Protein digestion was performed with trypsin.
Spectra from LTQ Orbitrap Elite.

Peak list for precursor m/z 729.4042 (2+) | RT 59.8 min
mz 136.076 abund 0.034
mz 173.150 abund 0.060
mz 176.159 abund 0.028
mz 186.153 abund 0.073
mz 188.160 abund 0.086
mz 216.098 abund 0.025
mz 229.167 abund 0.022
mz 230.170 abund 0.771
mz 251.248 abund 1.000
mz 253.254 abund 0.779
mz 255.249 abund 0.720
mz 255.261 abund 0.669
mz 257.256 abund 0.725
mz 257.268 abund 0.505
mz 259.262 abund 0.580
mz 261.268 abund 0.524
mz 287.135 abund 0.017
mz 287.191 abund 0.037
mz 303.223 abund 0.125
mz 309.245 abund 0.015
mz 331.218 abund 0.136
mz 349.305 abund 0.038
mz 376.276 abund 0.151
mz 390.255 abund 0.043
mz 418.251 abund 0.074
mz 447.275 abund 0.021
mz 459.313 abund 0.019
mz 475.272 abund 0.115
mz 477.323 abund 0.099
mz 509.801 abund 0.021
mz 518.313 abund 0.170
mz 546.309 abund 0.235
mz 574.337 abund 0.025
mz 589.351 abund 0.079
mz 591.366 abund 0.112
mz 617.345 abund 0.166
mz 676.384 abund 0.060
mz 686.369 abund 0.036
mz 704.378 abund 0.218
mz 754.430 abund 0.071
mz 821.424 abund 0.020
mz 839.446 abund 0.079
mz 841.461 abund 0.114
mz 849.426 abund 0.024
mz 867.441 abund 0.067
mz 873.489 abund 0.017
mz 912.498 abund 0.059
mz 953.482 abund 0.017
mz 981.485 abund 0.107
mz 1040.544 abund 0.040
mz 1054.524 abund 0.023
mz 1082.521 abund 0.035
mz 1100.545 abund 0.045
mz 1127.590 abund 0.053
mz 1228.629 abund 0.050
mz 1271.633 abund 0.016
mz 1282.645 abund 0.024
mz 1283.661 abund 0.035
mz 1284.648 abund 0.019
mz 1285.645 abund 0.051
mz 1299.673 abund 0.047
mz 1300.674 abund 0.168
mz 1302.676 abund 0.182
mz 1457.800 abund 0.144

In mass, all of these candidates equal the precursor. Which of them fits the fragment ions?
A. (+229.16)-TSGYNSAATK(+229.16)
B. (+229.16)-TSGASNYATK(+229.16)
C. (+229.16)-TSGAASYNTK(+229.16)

Select C ((+229.16)-TSGAASYNTK(+229.16)). Matched b and y ions: 9 for A, 11 for B and 15 for C.

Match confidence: 99%
Fragment annotation: immonium Y = 136.076, internal SGA = 216.098, cleaved tag = 230.170, internal SGAA = 287.135, a1 = 303.223, b1 = 331.218, y1 = 376.276, a2 = 390.255, b2 = 418.251, a3 = 447.275, y2-H2O = 459.313, b3 = 475.272, y2 = 477.323, a4 = 518.313, b4 = 546.309, y3-NH3 = 574.337, a5 = 589.351, y3 = 591.366, b5 = 617.345, a6 = 676.384, b6-H2O = 686.369, b6 = 704.378, y4 = 754.430, a7 = 839.446, y5 = 841.461, b7-H2O = 849.426, b7 = 867.441, y6 = 912.498, b8 = 981.485, y9 = 1127.590, precursor = 1457.800